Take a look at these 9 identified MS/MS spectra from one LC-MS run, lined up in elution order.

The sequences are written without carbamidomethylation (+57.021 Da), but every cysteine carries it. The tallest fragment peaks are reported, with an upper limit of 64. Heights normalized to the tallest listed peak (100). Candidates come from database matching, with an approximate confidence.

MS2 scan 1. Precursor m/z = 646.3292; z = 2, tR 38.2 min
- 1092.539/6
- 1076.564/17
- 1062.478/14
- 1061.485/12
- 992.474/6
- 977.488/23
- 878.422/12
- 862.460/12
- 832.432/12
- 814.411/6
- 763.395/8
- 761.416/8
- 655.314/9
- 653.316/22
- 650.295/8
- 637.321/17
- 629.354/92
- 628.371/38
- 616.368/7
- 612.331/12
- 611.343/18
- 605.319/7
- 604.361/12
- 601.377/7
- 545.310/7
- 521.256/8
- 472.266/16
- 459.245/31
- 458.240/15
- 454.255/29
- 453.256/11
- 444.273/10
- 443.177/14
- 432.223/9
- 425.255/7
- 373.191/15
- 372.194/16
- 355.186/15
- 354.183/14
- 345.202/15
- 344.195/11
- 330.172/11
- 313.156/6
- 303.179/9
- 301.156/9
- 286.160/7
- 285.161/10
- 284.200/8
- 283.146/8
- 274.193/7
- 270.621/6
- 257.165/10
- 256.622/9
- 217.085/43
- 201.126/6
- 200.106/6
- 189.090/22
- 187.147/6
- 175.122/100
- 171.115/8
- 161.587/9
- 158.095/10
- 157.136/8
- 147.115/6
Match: QATLDLEAM(ox)QR (99%)
Mods: oxidation on M9
Mass error: +15.5 ppm
Backbone bonds with an ion: 8 of 10
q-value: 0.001
Ion assignments:
175.12 y(1)
303.18 y(2)
521.26 y(4)
650.30 y(5)
763.40 y(6)
878.42 y(7)
1092.54 y(9)
200.11 b(2)
301.16 b(3)
158.10 y(1)-17
373.19 y(6)-18^2+
814.41 y(7)-64
283.15 b(3)-18
637.32 parent-18^2+
330.17 internal TLD
Probable second peptide in the scan: SEVDTSIEEGVK [z=2] - y(1) 147.12, b(2) 217.09, y(7) 761.42, y(8) 862.46, y(9) 977.49, y(10) 1076.56

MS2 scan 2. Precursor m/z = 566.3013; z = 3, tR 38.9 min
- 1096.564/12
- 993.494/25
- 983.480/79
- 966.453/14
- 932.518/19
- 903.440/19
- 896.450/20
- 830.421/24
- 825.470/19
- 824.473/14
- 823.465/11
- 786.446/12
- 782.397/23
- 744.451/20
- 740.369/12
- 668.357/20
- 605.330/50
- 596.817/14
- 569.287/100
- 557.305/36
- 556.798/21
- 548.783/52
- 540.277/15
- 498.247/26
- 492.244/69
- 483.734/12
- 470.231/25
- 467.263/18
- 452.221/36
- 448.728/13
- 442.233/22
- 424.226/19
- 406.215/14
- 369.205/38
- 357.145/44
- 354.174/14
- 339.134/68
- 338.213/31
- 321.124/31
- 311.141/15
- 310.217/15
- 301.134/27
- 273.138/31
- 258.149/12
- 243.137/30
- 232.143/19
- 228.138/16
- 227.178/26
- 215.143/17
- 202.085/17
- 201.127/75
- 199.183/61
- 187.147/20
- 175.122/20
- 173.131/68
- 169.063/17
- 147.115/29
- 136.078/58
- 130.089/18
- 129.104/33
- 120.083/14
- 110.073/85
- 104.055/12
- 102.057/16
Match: EGSTILISNNVAEHGR (99%)
Mods: none
Mass error: +16.5 ppm
Backbone bonds with an ion: 11 of 15
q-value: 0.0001
Ion assignments:
175.12 y(1)
232.14 y(2)
369.21 y(3)
498.25 y(4)
569.29 y(5)
668.36 y(6)
782.40 y(7)
896.45 y(8)
448.73 y(8)^2+
983.48 y(9)
492.24 y(9)^2+
1096.56 y(10)
548.78 y(10)^2+
605.33 y(11)^2+
966.45 y(9)-17
483.73 y(9)-17^2+
540.28 y(10)-17^2+
596.82 y(11)-17^2+
169.06 b(2)-18
357.15 b(4)-18
470.23 b(5)-18
102.06 a(1)
110.07 imm. H

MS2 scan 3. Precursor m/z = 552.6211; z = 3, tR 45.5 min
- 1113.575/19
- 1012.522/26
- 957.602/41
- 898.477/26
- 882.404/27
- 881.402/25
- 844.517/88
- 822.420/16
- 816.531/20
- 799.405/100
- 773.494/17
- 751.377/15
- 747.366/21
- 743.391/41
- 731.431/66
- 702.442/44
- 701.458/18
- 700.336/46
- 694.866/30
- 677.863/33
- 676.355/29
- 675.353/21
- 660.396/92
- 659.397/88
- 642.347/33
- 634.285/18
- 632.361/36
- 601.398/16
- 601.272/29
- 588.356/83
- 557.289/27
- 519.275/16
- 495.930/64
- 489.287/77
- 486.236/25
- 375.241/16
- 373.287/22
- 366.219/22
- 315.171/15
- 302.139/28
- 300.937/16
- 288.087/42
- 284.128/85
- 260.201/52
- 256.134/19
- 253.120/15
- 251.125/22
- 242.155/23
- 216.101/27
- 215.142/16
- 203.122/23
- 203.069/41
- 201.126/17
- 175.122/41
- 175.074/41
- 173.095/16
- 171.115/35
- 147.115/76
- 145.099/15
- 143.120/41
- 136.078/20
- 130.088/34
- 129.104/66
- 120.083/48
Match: DSVAGLTNVVVDHSDK (99%)
Mods: none
Mass error: +15.2 ppm
Backbone bonds with an ion: 11 of 15
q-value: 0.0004
Species: Brochothrix thermosphacta
Ion assignments:
147.12 y(1)
486.24 y(4)
601.27 y(5)
700.34 y(6)
799.41 y(7)
898.48 y(8)
1012.52 y(9)
1113.58 y(10)
557.29 y(10)^2+
642.35 y(12)^2+
677.86 y(13)^2+
203.07 b(2)
302.14 b(3)
129.10 y(1)-18
130.09 y(1)-17
284.13 b(3)-18
175.07 a(2)
242.16 internal AGL
315.17 internal TNV
Probable second peptide in the scan: M(ox)FDKVDQLAVNSIR [z=3] - y(1) 175.12, y(3) 375.24, y(4) 489.29, y(5) 588.36, y(6) 659.40

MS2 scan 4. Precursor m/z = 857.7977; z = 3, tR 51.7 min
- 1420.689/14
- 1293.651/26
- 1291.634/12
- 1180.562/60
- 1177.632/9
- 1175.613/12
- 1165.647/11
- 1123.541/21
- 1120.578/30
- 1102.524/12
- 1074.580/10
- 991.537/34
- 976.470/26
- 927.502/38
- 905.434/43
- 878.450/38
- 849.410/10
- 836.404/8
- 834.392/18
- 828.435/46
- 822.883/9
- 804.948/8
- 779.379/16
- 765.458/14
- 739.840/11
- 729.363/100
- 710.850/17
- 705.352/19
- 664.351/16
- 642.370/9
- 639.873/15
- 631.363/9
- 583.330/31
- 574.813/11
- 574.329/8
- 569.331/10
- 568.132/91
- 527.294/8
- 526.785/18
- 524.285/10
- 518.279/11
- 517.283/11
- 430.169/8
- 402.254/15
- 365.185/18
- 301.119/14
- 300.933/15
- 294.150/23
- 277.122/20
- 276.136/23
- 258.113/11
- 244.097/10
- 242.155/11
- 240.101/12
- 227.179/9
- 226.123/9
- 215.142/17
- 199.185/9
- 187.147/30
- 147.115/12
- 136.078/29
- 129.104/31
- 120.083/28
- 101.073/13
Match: TLGQNKPQGQLLIGFAAESQDVEK (90%)
Mods: none
Mass error: +14.5 ppm
Backbone bonds with an ion: 12 of 23
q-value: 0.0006
Species: Brochothrix thermosphacta
Ion assignments:
147.12 y(1)
705.35 y(6)
834.39 y(7)
905.43 y(8)
976.47 y(9)
1123.54 y(10)
1180.56 y(11)
1293.65 y(12)
215.14 b(2)
642.37 b(6)
526.79 b(10)^2+
1165.65 b(11)
583.33 b(11)^2+
639.87 b(12)^2+
129.10 y(1)-18
574.81 b(11)-17^2+
631.36 b(12)-17^2+
187.15 a(2)
276.14 internal GFA
101.07 imm. Q
120.08 imm. F

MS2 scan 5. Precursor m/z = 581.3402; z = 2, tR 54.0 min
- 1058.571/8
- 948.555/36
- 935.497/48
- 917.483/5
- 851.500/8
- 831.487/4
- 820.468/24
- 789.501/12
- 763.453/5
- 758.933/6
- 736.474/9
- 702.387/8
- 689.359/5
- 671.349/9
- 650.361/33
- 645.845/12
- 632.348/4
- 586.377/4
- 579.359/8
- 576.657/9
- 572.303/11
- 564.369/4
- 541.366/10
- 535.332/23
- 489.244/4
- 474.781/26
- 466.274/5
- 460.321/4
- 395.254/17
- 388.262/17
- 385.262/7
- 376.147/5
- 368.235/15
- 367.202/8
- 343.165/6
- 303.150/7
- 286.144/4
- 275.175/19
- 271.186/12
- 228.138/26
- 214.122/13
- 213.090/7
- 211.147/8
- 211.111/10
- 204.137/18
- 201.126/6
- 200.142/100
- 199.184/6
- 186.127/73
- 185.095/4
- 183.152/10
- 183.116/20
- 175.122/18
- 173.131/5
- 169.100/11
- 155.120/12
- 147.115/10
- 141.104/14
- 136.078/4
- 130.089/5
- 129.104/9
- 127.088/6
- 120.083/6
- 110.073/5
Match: NVPDYLTVLK (99%)
Mods: none
Mass error: +18.7 ppm
Backbone bonds with an ion: 5 of 9
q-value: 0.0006
Species: Brochothrix thermosphacta
Ion assignments:
147.12 y(1)
460.32 y(4)
736.47 y(6)
851.50 y(7)
948.56 y(8)
474.78 y(8)^2+
214.12 b(2)
129.10 y(1)-18
130.09 y(1)-17
186.13 a(2)
489.24 internal PDYL
689.36 internal PDYLTV
136.08 imm. Y

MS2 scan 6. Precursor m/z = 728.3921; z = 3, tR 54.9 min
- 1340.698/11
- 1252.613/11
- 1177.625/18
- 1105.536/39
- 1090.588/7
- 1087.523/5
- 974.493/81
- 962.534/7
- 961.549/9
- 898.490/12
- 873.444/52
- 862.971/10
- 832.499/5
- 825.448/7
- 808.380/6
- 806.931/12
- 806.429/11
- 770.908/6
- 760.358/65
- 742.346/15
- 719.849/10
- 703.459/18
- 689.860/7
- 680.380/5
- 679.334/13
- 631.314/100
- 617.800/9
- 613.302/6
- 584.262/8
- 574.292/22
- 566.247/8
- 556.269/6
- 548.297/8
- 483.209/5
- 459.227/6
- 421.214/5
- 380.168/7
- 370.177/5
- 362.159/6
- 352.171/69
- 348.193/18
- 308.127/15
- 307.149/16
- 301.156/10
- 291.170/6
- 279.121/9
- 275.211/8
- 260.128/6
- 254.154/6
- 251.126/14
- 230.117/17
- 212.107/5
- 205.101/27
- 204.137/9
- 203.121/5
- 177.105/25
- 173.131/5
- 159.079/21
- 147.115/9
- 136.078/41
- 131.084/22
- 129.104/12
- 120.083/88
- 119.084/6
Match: SATQAIASLYSEEEPAFLKK (99%)
Mods: none
Mass error: +17.7 ppm
Backbone bonds with an ion: 14 of 19
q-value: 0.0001
Species: Brochothrix thermosphacta
Ion assignments:
147.12 y(1)
275.21 y(2)
703.46 y(6)
832.50 y(7)
961.55 y(8)
1090.59 y(9)
1177.63 y(10)
1340.70 y(11)
770.91 y(13)^2+
806.43 y(14)^2+
862.97 y(15)^2+
898.49 y(16)^2+
159.08 b(2)
260.13 b(3)
459.23 b(5)
129.10 y(1)-18
370.18 b(4)-18
131.08 a(2)
301.16 internal ATQ
120.08 imm. F
136.08 imm. Y
806.93 y(14)^2+ 13C
Probable second peptide in the scan: GFFMTLEGPEGSGK [z=2] - y(2) 204.14, b(2) 205.10, y(3) 291.17, y(4) 348.19, b(3) 352.17, b(4) 483.21, y(6) 574.29, b(5) 584.26, y(7) 631.31, y(8) 760.36, y(9) 873.44, y(10) 974.49, y(11) 1105.54, y(12) 1252.61

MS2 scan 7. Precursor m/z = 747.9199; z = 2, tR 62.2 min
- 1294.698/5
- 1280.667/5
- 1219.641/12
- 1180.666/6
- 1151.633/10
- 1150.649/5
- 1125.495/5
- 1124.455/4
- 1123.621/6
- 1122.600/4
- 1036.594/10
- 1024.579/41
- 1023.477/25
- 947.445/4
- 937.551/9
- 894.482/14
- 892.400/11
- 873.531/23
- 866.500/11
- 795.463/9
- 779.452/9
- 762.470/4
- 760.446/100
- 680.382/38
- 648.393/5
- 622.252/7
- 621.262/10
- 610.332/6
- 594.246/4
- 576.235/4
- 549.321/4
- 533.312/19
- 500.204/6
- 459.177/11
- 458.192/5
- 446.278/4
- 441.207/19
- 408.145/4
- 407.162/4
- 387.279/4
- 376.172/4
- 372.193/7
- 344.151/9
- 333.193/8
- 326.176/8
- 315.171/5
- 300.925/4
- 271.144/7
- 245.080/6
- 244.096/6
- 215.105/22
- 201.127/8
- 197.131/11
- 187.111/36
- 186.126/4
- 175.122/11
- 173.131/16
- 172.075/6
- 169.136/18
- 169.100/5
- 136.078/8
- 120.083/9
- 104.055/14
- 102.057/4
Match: SINGVSAAFVNIFR (90%)
Mods: none
Mass error: +17.5 ppm
Backbone bonds with an ion: 9 of 13
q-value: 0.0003
Species: Brochothrix thermosphacta
Ion assignments:
175.12 y(1)
549.32 y(4)
648.39 y(5)
795.46 y(6)
866.50 y(7)
1024.58 y(9)
1180.67 y(11)
1294.70 y(12)
201.13 b(2)
315.17 b(3)
372.19 b(4)
173.13 a(2)
120.08 imm. F
Probable second peptide in the scan: DVENYIPFEVLR [z=2] - b(2) 215.11, b(3) 344.15, y(3) 387.28, b(4) 458.19, b(5) 621.26, y(6) 760.45, y(7) 873.53, y(8) 1036.59, y(9) 1150.65

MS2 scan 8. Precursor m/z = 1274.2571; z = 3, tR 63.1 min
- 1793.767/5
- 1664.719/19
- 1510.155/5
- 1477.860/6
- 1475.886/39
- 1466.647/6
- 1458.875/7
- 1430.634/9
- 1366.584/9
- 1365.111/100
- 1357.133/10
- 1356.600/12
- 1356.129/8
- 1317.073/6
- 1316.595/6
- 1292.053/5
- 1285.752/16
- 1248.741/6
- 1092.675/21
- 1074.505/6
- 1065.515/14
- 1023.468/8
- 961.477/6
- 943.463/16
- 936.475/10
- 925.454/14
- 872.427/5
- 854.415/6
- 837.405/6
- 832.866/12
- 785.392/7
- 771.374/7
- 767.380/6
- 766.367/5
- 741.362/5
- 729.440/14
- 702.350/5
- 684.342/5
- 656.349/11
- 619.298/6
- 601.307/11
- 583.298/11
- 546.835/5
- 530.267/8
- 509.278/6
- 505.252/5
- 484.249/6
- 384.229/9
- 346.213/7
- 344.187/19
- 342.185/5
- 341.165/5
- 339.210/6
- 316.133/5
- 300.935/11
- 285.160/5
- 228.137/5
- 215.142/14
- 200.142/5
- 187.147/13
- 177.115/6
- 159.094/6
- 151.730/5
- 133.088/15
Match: TLEWATTSAMPPFYNFAVEPEWNDHDDFYAQK (90%)
Mods: none
Mass error: +17.4 ppm
Backbone bonds with an ion: 15 of 31
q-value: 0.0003
Species: Brochothrix thermosphacta
Ion assignments:
346.21 y(3)
509.28 y(4)
656.35 y(5)
771.37 y(6)
1023.47 y(8)
1664.72 y(13)
832.87 y(13)^2+
1793.77 y(14)
1316.60 y(21)^2+
1365.11 y(22)^2+
1430.63 y(23)^2+
215.14 b(2)
344.19 b(3)
530.27 b(4)
601.31 b(5)
702.35 b(6)
961.48 b(9)
1356.13 y(22)-18^2+
1356.60 y(22)-17^2+
583.30 b(5)-18
684.34 b(6)-18
785.39 b(7)-18
872.43 b(8)-18
943.46 b(9)-18
1074.51 b(10)-18
187.15 a(2)
316.13 internal EW
342.19 internal PPF
505.25 internal PPFY
619.30 internal PPFYN
766.37 internal PPFYNF
159.09 imm. W

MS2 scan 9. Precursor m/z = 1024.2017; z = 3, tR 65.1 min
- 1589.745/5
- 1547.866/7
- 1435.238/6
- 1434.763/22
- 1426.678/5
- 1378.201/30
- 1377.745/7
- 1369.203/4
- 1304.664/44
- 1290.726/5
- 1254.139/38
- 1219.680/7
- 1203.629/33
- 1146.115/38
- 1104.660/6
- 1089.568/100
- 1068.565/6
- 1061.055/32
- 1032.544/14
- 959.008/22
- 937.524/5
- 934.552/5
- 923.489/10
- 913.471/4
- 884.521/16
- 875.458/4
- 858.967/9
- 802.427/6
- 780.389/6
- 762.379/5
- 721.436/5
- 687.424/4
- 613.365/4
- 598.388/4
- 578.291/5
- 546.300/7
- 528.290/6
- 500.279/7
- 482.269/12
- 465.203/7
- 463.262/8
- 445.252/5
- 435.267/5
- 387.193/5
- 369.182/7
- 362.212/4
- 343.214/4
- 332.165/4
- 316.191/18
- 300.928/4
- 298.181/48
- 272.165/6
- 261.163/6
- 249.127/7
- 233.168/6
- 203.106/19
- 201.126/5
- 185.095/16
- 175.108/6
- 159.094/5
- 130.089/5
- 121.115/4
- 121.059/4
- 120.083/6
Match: TTIFTTDLGGFAELNEAYSAALGEVRPAR (99%)
Mods: none
Mass error: +13.8 ppm
Backbone bonds with an ion: 15 of 28
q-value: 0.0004
Ion assignments:
343.21 y(3)
598.39 y(5)
802.43 y(15)^2+
858.97 y(16)^2+
923.49 y(17)^2+
959.01 y(18)^2+
1032.54 y(19)^2+
1061.06 y(20)^2+
1089.57 y(21)^2+
1146.12 y(22)^2+
1203.63 y(23)^2+
1254.14 y(24)^2+
1304.66 y(25)^2+
1378.20 y(26)^2+
1434.76 y(27)^2+
203.11 b(2)
316.19 b(3)
463.26 b(4)
780.39 b(7)
1369.20 y(26)-18^2+
185.10 b(2)-18
298.18 b(3)-18
445.25 b(4)-18
546.30 b(5)-18
762.38 b(7)-18
875.46 b(8)-18
175.11 a(2)
435.27 a(4)
233.17 internal IF-28
249.13 internal FT
261.16 internal IF
362.21 internal TIF
387.19 internal TDLG
465.20 internal FTTD
120.08 imm. F
Probable second peptide in the scan: TVAWYDNEMSYTAQLVR [z=2] - b(2) 201.13, b(3) 272.17, y(6) 687.42, y(8) 937.52, y(9) 1068.57, y(12) 1426.68, y(13) 1589.75

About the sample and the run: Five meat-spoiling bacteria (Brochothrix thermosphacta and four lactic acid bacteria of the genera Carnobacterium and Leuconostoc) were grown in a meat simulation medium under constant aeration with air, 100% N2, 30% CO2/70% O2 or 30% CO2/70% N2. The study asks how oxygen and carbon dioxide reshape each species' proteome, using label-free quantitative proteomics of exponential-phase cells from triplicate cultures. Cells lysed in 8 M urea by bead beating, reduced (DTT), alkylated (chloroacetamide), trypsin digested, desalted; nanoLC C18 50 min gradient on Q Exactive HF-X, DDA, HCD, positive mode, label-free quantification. enzyme=trypsin. The peptide ions were fragmented by HCD; the mass spectrometer was Q Exactive HF-X.